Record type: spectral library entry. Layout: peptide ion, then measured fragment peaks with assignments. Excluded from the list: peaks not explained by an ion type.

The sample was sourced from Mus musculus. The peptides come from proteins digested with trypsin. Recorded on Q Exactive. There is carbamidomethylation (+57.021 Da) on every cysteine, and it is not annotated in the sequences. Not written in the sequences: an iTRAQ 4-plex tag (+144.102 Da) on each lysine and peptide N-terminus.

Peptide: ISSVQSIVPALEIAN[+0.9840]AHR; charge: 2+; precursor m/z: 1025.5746
110.071;10 Imm-H
145.108;21 whole tag
158.092;3 y_1-17
169.097;3 PA internal
175.119;36 y_1
187.107;2 SV internal
209.103;11 AH internal
230.198;8 a_1
258.194;20 b_1
282.181;4 PAL internal
295.151;6 y_2-17
312.177;5 y_2
345.225;6 b_2
366.188;9 y_3-17
383.214;100 y_3
404.262;7 a_3
411.224;10 PALE internal
414.247;33 b_3-18
432.257;33 b_3
480.231;3 y_4-18
481.211;8 y_4-17
498.242;20 y_4
503.331;11 a_4
513.315;34 b_4-18
524.304;3 PALEI internal
531.328;17 b_4
569.279;6 y_5
631.394;2 a_5
659.387;19 b_5
682.363;5 y_6
718.424;2 a_6
728.406;23 b_6-18
746.416;18 b_6
841.489;7 b_7-18
859.502;3 b_7
1075.553;3 y_10-17
1092.580;22 y_10
1191.648;8 y_11
1391.764;5 y_13
1502.803;4 y_14-17
1519.817;3 y_14
Estimated confidence: 99%

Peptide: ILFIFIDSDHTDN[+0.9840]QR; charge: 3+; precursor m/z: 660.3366
110.071;18 Imm-H
120.081;25 Imm-F
145.108;13 whole tag
158.092;2 y_1-17
175.119;12 y_1
229.118;2 ID internal
230.198;5 a_1
233.165;17 LF-28 internal
239.114;2 HT internal
253.093;3 DH internal
258.193;11 b_1
261.160;16 LF internal
285.167;5 y_2-18
286.151;8 y_2-17
303.177;100 y_2
340.125;2 SDH internal
354.141;2 DHT internal
371.277;14 b_2
374.243;7 LFI internal
376.187;2 FID internal
377.167;3 y_6-18^2+
386.173;4 y_6^2+
400.194;3 y_3-18
408.228;2 FIF internal
418.204;15 y_3
469.168;3 DHTD internal
478.196;2 y_8-18^2+
487.203;2 y_8^2+
490.351;12 a_3
518.346;39 b_3
533.231;3 y_4
544.716;2 y_9^2+
603.436;4 a_4
631.431;21 b_4
634.279;8 y_5
750.504;2 a_5
771.339;8 y_6
778.499;8 b_5
886.373;2 y_7
973.398;4 y_8
1088.425;5 y_9
1201.509;2 y_10
1348.580;3 y_11
Estimated confidence: 99%

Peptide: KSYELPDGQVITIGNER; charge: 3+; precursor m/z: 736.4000
136.076;84 Imm-Y
145.108;47 whole tag
158.092;18 y_1-17
175.119;100 y_1
270.109;26 PDG internal
287.135;34 y_2-17
398.167;28 PDGQ internal
398.726;62 b_4^2+
455.268;31 b_5^2+
475.224;32 y_4
561.312;29 b_7^2+
588.310;26 y_5
689.359;73 y_6
768.451;20 a_4
796.445;88 b_4
802.442;59 y_7
881.537;15 a_5
901.511;28 y_8
909.530;45 b_5
Estimated confidence: 99%